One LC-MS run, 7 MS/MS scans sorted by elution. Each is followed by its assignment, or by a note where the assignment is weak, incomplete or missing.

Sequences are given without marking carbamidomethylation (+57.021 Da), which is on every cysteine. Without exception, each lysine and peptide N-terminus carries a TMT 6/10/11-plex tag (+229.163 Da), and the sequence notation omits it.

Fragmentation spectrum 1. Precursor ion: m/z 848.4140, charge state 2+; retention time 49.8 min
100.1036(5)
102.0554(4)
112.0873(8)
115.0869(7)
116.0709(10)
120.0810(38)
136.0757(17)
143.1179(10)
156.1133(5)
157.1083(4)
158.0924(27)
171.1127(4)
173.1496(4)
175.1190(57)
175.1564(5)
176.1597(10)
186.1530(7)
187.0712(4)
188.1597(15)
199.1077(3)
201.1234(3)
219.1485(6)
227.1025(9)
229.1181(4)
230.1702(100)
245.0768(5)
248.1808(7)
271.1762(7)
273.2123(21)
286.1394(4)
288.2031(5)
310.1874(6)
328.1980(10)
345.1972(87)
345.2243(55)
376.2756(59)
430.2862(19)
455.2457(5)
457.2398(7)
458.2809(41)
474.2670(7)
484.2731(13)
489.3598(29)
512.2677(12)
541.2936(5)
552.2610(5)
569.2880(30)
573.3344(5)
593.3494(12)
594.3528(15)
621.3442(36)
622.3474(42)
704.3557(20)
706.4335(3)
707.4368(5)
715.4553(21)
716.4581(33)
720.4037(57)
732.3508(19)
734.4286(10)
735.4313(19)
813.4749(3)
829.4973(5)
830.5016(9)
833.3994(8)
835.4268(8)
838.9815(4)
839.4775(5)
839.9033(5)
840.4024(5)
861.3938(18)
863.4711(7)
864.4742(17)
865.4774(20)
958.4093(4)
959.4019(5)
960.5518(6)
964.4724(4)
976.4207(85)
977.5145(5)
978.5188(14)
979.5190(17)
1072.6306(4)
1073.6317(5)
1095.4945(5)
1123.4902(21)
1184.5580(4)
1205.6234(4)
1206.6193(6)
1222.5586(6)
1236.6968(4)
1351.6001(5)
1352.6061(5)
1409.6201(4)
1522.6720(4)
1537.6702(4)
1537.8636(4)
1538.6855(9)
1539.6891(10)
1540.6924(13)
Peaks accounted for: 175.12 -> y1+ +R, 288.20 -> y2+ +L, 345.22 -> y3+ +G, 474.27 -> y4+ +E, 573.33 -> y5+ +V, 720.40 -> y6+ +F, 835.43 -> y7+ +D, 964.47 -> y8+ +E, 1184.56 -> y10+ +GY, 455.25 -> b2+ +D[Dehydrated]Q, 512.27 -> b3+ +G, 569.29 -> b4+ +G, 732.35 -> b5+ +Y, 861.39 -> b6+ +E, 976.42 -> b7+ +D, 1123.49 -> b8+ +F, 1222.56 -> b9+ +V, 1351.60 -> b10+ +E, 157.11 -> y1-H2O+, 158.09 -> y1-NH3+, 271.18 -> y2-NH3+, 328.20 -> y3-NH3+, 457.24 -> y4-NH3+, 1352.61 -> y12-NH3+, 552.26 -> b4-NH3+, 958.41 -> b7-H2O+, 959.40 -> b7-NH3+, 484.27 -> a3+, 541.29 -> a4+, 704.36 -> a5+, 833.40 -> a6+, 1095.49 -> a8+, 839.90 -> p-NH3++, 286.14 -> int. VEG, 102.06 -> immonium E, 112.09 -> immonium R-NH3, 120.08 -> immonium F, 136.08 -> immonium Y, 230.17 -> intact tag, 840.40 -> p-NH3++ 13C
Peptide call: D[Dehydrated]QGGYEDFVEGLR
How sure: 65%
Other candidates: something else, probability 35%

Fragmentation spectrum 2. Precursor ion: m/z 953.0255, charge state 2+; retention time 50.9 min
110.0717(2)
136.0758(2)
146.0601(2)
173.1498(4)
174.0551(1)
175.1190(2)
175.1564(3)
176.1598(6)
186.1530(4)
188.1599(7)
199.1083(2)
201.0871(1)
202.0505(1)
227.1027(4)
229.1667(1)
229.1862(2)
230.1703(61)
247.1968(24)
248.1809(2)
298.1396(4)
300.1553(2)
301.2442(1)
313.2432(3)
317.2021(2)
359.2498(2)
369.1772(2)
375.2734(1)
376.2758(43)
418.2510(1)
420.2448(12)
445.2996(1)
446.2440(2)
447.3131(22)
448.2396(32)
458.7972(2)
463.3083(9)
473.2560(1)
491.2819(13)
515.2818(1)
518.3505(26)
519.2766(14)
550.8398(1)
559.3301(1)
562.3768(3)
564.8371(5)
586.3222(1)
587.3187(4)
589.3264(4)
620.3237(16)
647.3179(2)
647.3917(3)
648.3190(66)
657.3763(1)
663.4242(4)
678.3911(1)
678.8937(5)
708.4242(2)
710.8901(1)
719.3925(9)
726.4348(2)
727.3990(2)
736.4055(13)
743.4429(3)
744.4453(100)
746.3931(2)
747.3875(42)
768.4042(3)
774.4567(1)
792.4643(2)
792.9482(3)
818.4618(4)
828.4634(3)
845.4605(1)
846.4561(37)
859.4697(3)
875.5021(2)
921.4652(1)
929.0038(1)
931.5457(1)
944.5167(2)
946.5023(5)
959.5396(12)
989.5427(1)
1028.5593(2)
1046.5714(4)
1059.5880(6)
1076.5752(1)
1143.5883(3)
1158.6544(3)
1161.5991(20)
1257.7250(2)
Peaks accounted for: 376.28 -> y1+ +K, 447.31 -> y2+ +A, 518.35 -> y3+ +A, 647.39 -> y4+ +E, 744.45 -> y5+ +P, 859.47 -> y6+ +D, 946.50 -> y7+ +S, 1059.59 -> y8+ +L, 1158.65 -> y9+ +V, 1257.73 -> y10+ +V, 448.24 -> b1+ +W[Dioxidation], 519.28 -> b2+ +A, 648.32 -> b3+ +E, 747.39 -> b4+ +V, 846.46 -> b5+ +V, 959.54 -> b6+ +L, 1046.57 -> b7+ +S, 1161.60 -> b8+ +D, 359.25 -> y1-NH3+, 726.43 -> y5-H2O+, 1028.56 -> b7-H2O+, 1143.59 -> b8-H2O+, 420.24 -> a1+, 491.28 -> a2+, 620.32 -> a3+, 719.39 -> a4+, 818.46 -> a5+, 931.55 -> a6+, 944.52 -> p-NH3++, 199.11 -> int. PE-CO, 201.09 -> int. AE, 227.10 -> int. PE, 298.14 -> int. PEA, 300.16 -> int. AEV, 369.18 -> int. PEAA, 230.17 -> intact tag
Peptide call: W[Dioxidation]AEVVLSDPEAAK
How sure: 90%
Formula: C80[13C]8H139N17[15N]2O27 | Calculated monoisotopic mass: 1904.0297 Da | Bond coverage: 12 of 12 | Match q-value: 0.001 | Protein's organism: Mus musculus

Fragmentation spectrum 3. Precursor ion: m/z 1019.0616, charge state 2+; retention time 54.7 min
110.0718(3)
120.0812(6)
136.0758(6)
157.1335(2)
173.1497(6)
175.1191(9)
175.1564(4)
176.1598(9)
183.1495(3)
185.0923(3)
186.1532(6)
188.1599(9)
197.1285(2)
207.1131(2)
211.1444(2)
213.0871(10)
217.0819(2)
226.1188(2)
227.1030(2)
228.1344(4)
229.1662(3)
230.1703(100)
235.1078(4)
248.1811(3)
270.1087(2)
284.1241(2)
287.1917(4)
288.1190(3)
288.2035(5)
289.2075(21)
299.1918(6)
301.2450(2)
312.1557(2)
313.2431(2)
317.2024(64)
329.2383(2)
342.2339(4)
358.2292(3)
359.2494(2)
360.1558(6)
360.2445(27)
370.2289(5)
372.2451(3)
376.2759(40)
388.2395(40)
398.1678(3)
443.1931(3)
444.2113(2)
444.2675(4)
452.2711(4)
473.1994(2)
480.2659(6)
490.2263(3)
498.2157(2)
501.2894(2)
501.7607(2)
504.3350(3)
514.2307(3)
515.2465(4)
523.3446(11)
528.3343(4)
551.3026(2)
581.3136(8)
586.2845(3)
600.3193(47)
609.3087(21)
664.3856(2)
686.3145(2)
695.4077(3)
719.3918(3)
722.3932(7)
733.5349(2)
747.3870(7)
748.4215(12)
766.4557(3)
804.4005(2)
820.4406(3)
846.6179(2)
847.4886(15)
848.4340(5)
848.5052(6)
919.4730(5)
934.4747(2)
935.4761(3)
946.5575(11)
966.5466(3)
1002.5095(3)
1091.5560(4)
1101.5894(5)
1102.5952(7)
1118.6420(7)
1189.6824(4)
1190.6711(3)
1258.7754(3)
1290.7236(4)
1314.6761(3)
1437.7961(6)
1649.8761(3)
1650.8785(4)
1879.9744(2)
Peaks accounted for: 376.28 -> y1+ +K, 523.34 -> y2+ +F, 748.42 -> y5+ +D[Dehydrated]GA, 847.49 -> y6+ +V, 946.56 -> y7+ +V, 1118.64 -> y9+ +TA, 1189.68 -> y10+ +A, 1290.72 -> y11+ +T, 1437.80 -> y12+ +F, 1649.88 -> y14+ +PD, 317.20 -> b1+ +S, 388.24 -> b2+ +A, 600.32 -> b4+ +PD, 747.39 -> b5+ +F, 848.43 -> b6+ +T, 919.47 -> b7+ +A, 1091.56 -> b9+ +TA, 359.25 -> y1-NH3+, 370.23 -> b2-H2O+, 1002.51 -> b8-H2O+, 289.21 -> a1+, 360.24 -> a2+, 719.39 -> a5+, 820.44 -> a6+, 185.09 -> int. PD-CO, 213.09 -> int. PD, 284.12 -> int. APD, 360.16 -> int. PDF, 120.08 -> immonium F, 230.17 -> intact tag, 1650.88 -> y14+ 13C
Peptide call: SAPDFTATAVVD[Dehydrated]GAFK
How sure: 85%
Other candidates: something else, probability 15%
Formula: C88[13C]8H147N19[15N]2O27 | Calculated monoisotopic mass: 2036.0984 Da | Bond coverage: 11 of 15 | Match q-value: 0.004 | Protein's organism: Mus musculus

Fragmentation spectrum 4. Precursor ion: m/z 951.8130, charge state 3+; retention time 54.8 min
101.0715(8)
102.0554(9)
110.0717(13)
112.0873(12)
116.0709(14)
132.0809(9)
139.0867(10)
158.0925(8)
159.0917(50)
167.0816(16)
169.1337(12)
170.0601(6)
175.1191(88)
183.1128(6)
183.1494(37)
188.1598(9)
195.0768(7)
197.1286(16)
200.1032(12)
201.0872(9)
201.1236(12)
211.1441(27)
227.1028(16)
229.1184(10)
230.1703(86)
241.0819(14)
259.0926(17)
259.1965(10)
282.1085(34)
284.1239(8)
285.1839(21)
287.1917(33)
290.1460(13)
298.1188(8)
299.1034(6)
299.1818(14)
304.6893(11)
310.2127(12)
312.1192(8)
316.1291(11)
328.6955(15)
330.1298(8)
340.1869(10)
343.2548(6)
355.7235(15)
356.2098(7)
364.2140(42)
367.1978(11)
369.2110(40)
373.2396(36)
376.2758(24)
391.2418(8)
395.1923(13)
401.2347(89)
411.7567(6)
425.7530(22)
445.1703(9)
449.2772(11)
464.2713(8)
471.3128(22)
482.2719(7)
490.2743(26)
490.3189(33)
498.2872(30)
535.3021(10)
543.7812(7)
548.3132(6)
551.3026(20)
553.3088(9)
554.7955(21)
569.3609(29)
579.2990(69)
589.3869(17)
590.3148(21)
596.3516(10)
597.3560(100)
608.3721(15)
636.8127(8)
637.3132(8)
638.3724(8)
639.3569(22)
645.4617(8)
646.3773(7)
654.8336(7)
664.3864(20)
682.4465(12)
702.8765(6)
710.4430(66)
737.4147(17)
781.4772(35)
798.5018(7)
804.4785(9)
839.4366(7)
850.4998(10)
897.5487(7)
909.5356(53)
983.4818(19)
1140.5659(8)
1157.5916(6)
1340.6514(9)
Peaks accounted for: 175.12 -> y1+ +R, 290.15 -> y2+ +D, 328.70 -> y5++ +PLR, 364.21 -> y6++ +A, 543.78 -> y9++ +SE[Methyl]E, 1157.59 -> y10+ +A, 579.30 -> y10++, 636.81 -> y11++ +D, 287.19 -> b1+ +G, 401.23 -> b2+ +N, 498.29 -> b3+ +P, 597.36 -> b4+ +V, 710.44 -> b5+ +I, 781.48 -> b6+ +A, 909.54 -> b7+ +Q, 158.09 -> y1-NH3+, 638.37 -> y5-H2O+, 639.36 -> y5-NH3+, 839.44 -> y7-NH3+, 1140.57 -> y10-NH3+, 259.20 -> a1+, 373.24 -> a2+, 569.36 -> a4+, 682.45 -> a5+, 169.13 -> int. PV-CO, 183.15 -> int. PL-CO, 197.13 -> int. PV, 200.10 -> int. AQ, 201.09 -> int. EA, 201.12 -> int. EV-CO, 211.14 -> int. PL, 229.12 -> int. EV, 241.08 -> int. EE-H2O, 259.09 -> int. EE, 298.12 -> int. WE-H2O, 310.21 -> int. PVI, 316.13 -> int. WE, 445.17 -> int. WEE, 482.27 -> int. PLRD, 101.07 -> immonium Q, 102.06 -> immonium E, 112.09 -> immonium R-NH3, 159.09 -> immonium W, 230.17 -> intact tag, 637.31 -> y11++ 13C
Peptide call: GNPVIAQWEEVEDASE[Methyl]EAPLRDR
How sure: 75%
Other candidates: GNPVIAQWEEVEDASEE[Methyl]APLRDR, probability 10%; something else, probability 15%
The site of the modification is ambiguous.
Protein's organism: Mus musculus

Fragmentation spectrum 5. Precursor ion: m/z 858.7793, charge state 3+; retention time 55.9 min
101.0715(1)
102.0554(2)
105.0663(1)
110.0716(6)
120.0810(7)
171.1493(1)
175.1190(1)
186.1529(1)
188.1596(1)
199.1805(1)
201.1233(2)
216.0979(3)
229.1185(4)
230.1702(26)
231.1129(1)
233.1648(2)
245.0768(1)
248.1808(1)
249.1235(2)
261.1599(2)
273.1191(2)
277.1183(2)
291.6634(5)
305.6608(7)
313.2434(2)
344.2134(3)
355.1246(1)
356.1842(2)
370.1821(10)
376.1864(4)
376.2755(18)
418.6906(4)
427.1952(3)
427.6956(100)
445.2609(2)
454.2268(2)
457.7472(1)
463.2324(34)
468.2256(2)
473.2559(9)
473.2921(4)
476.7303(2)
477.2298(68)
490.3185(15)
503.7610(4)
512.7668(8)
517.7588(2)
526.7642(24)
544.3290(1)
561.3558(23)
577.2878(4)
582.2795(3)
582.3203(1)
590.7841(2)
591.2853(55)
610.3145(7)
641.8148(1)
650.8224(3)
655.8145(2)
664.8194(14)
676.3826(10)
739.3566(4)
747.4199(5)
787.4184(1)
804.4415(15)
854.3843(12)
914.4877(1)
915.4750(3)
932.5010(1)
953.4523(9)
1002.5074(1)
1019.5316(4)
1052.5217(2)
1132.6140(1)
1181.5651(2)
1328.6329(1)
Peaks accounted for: 376.28 -> y1+ +K, 490.32 -> y2+ +N, 561.36 -> y3+ +A, 676.38 -> y4+ +D, 747.42 -> y5+ +A, 804.44 -> y6+ +G, 932.50 -> y7+ +Q, 1019.53 -> y8+ +S, 1132.61 -> y9+ +L, 344.21 -> b1+ +N, 473.26 -> b2+ +E, 610.31 -> b3+ +H, 305.66 -> b3++, 739.36 -> b4+ +E, 370.18 -> b4++, 854.38 -> b5+ +D, 427.70 -> b5++, 953.45 -> b6+ +V, 477.23 -> b6++, 1052.52 -> b7+ +V, 526.76 -> b7++, 1181.57 -> b8+ +E, 591.29 -> b8++, 1328.63 -> b9+ +F, 664.82 -> b9++, 473.29 -> y2-NH3+, 544.33 -> y3-NH3+, 787.42 -> y6-NH3+, 914.49 -> y7-H2O+, 915.48 -> y7-NH3+, 457.75 -> y7-H2O++, 1002.51 -> y8-NH3+, 418.69 -> b5-H2O++, 468.23 -> b6-H2O++, 517.76 -> b7-H2O++, 582.28 -> b8-H2O++, 655.81 -> b9-H2O++, 445.26 -> a2+, 582.32 -> a3+, 201.12 -> int. LS, 216.10 -> int. SQ, 229.12 -> int. VE, 233.16 -> int. FL-CO, 245.08 -> int. ED, 249.12 -> int. EF-CO, 261.16 -> int. FL, 273.12 -> int. SQG, 277.12 -> int. EF, 376.19 -> int. VEF, 101.07 -> immonium Q, 102.06 -> immonium E, 110.07 -> immonium H, 120.08 -> immonium F, 230.17 -> intact tag
Peptide call: NEHEDVVEFLLSQGADANK with an M+1 precursor
How sure: 99%
Formula: C106[13C]8H179N27[15N]2O38 | Calculated monoisotopic mass: 2572.3175 Da | Bond coverage: 18 of 18 | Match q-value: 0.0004 | Protein's organism: Mus musculus

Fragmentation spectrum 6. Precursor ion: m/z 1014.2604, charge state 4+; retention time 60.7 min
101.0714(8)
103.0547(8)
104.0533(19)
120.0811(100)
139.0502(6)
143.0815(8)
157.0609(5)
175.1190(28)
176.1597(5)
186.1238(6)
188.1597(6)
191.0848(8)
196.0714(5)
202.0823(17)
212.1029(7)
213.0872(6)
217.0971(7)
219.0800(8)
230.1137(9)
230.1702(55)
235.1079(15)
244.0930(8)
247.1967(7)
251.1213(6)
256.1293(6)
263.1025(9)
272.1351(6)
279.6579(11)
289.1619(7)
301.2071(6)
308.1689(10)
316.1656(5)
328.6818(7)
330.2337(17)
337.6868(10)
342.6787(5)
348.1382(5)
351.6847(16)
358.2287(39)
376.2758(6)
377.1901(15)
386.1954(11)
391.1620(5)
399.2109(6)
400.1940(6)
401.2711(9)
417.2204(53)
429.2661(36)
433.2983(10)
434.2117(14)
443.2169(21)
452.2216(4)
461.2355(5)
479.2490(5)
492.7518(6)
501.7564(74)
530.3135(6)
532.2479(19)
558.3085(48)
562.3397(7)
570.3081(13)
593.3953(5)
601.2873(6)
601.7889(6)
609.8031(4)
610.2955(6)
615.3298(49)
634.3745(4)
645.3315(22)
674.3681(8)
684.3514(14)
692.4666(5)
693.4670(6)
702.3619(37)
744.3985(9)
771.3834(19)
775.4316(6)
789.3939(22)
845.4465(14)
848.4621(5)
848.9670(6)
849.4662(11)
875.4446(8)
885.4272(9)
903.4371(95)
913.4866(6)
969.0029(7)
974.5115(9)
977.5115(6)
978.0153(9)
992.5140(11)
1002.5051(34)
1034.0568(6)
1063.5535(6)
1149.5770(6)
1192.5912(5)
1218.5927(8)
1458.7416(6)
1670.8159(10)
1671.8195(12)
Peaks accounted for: 175.12 -> y1+ +R, 289.16 -> y2+ +N, 417.22 -> y3+ +Q, 532.25 -> y4+ +D, 645.33 -> y5+ +I, 744.40 -> y6+ +V, 845.45 -> y7+ +T, 992.51 -> y8+ +F, 1063.55 -> y9+ +A, 1192.59 -> y10+ +E, 775.43 -> y11++ +K, 848.97 -> y12++ +F, 913.49 -> y13++ +E, 977.51 -> y14++ +Q, 1034.06 -> y15++ +I, 301.21 -> b1+ +A, 358.23 -> b2+ +G, 429.27 -> b3+ +A, 558.31 -> b4+ +E, 615.33 -> b5+ +G, 702.36 -> b6+ +S, 789.39 -> b7+ +S, 903.44 -> b8+ +N, 1002.51 -> b9+ +V, 1149.58 -> b10+ +F, 272.14 -> y2-NH3+, 399.21 -> y3-H2O+, 400.19 -> y3-NH3+, 974.51 -> y8-H2O+, 969.00 -> y14-NH3++, 684.35 -> b6-H2O+, 771.38 -> b7-H2O+, 885.43 -> b8-H2O+, 1218.59 -> b11-H2O+, 330.23 -> a2+, 401.27 -> a3+, 530.31 -> a4+, 674.37 -> a6+, 875.44 -> a8+, 191.08 -> int. SM-CO, 202.08 -> int. SN, 212.10 -> int. QT-H2O, 217.10 -> int. FS-H2O, 219.08 -> int. SM, 230.11 -> int. QT, 235.11 -> int. FS, 244.09 -> int. DQ, 263.10 -> int. FD, 391.16 -> int. FDQ, 634.37 -> int. EFK, 101.07 -> immonium Q, 104.05 -> immonium M, 120.08 -> immonium F, 230.17 -> intact tag, 849.47 -> y12++ 13C, 978.02 -> y14++ 13C
Peptide call: AGAEGSSNVFSMFDQTQIQEFKEAFTVIDQNR with an M+1 precursor
How sure: 98%
Formula: C172[13C]8H276N44[15N]2O58S | Calculated monoisotopic mass: 4051.9991 Da | Bond coverage: 25 of 31 | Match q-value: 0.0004 | Protein's organism: Mus musculus

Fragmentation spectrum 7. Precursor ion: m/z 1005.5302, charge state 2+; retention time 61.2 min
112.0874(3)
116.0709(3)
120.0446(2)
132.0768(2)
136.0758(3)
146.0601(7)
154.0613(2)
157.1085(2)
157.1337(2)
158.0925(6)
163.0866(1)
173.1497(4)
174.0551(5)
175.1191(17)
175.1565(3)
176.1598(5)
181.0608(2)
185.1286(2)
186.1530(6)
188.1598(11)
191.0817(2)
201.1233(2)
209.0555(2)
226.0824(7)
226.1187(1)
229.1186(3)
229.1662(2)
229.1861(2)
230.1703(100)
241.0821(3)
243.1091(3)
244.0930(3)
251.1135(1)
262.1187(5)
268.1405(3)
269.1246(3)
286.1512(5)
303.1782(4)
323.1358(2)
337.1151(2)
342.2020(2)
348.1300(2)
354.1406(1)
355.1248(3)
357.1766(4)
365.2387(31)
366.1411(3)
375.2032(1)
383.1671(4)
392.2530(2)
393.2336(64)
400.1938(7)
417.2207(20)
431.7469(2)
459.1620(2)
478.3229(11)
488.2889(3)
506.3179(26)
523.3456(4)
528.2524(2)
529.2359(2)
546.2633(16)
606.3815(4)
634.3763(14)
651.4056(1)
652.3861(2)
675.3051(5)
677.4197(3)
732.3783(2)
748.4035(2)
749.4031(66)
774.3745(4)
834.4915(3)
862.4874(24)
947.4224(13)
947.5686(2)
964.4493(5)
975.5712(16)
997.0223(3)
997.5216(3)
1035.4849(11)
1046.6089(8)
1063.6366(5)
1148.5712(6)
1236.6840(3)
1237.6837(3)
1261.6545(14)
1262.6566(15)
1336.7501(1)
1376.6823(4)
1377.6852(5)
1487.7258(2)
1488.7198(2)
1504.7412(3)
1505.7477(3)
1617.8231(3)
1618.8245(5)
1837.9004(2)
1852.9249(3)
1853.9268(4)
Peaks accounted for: 175.12 -> y1+ +R, 303.18 -> y2+ +Q, 417.22 -> y3+ +N, 546.26 -> y4+ +E, 675.31 -> y5+ +E, 774.37 -> y6+ +V, 964.45 -> y7+ +W[Trp->Kynurenin], 1035.48 -> y8+ +A, 1148.57 -> y9+ +L, 1261.65 -> y10+ +L, 1376.68 -> y11+ +D, 1504.74 -> y12+ +Q, 1617.82 -> y13+ +L, 393.23 -> b1+ +Y, 506.32 -> b2+ +L, 634.38 -> b3+ +Q, 749.40 -> b4+ +D, 862.49 -> b5+ +L, 975.57 -> b6+ +L, 1046.61 -> b7+ +A, 1236.68 -> b8+ +W[Trp->Kynurenin], 157.11 -> y1-H2O+, 158.09 -> y1-NH3+, 286.15 -> y2-NH3+, 400.19 -> y3-NH3+, 528.25 -> y4-H2O+, 529.24 -> y4-NH3+, 947.42 -> y7-NH3+, 1487.73 -> y12-NH3+, 732.38 -> b4-NH3+, 365.24 -> a1+, 478.32 -> a2+, 606.38 -> a3+, 834.49 -> a5+, 997.02 -> p-NH3++, 157.13 -> int. LA-CO, 185.13 -> int. LA, 201.12 -> int. DL-CO, 229.12 -> int. DL, 243.11 -> int. NQ, 244.09 -> int. QD, 262.12 -> int. AW[Trp->Kynurenin], 342.20 -> int. DLL, 357.18 -> int. LQD, 375.20 -> int. LAW[Trp->Kynurenin], 488.29 -> int. LLAW[Trp->Kynurenin], 112.09 -> immonium R-NH3, 136.08 -> immonium Y, 230.17 -> intact tag, 997.52 -> p-NH3++ 13C, 1237.68 -> b8+ 13C, 1262.66 -> y10+ 13C, 1377.69 -> y11+ 13C, 1488.72 -> y12-NH3+ 13C, 1505.75 -> y12+ 13C, 1618.82 -> y13+ 13C
Peptide call: YLQDLLAW[Trp->Kynurenin]VEENQR
How sure: 90%
Formula: C87[13C]4H141N22[15N]O28 | Calculated monoisotopic mass: 2009.0421 Da | Bond coverage: 13 of 13 | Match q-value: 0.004 | Protein's organism: Mus musculus

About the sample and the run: organism=Mus musculus. Sample details: strain: C57BL/6 background; material: tibialis anterior muscle; health: mixed: healthy and Duchenne muscular dystrophy models; time: 16 weeks of age; multiplexed genotypes: wild type, mdx, mdx52 (3 mice each); fraction: IEF fraction 24. The enzyme used for digestion was trypsin. Instrument: Q Exactive; fragmentation: HCD.